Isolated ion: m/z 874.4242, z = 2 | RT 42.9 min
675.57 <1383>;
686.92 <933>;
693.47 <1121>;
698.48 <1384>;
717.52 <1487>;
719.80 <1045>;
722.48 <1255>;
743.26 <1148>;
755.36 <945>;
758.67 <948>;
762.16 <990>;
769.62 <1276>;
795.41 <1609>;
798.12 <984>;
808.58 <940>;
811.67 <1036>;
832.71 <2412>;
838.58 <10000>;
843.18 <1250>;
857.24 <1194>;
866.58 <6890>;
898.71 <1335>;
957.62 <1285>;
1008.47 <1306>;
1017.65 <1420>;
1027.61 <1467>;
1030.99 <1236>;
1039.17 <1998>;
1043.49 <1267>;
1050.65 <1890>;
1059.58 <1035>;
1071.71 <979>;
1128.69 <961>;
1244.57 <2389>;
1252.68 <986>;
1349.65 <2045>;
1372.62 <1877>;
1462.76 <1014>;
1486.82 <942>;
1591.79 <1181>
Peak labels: y11++ (675.57), y5 (698.48), b6 (722.48), y7 (898.71), y8-H2O (1008.47), b9 (1050.65), y10 (1252.68), y11 (1349.65), y12 (1462.76), b12 (1486.82), y13 (1591.79)
Candidates:
1. RELPPEQAEYC[Carbamidomethyl]ISR (firm)
PTMs: carbamidomethylation on C11; Error: -1.2 ppm; Share of listed intensity explained: 22%; Cleavages seen: 8 of 13; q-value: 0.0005; Protein: Alpha-actinin-3 (ACTN3, A0A6J0V847); Organism: Pogona vitticeps; Order taken from the database: P5-E6, A8-E9, Y10-I12, S13-R14

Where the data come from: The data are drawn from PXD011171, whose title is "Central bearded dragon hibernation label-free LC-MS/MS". Source species: Pogona vitticeps. Peptides were produced with trypsin as the protease. Acquisition instrument: Orbitrap Fusion Lumos. Fragments were measured at unit resolution, so match them within 0.5 m/z.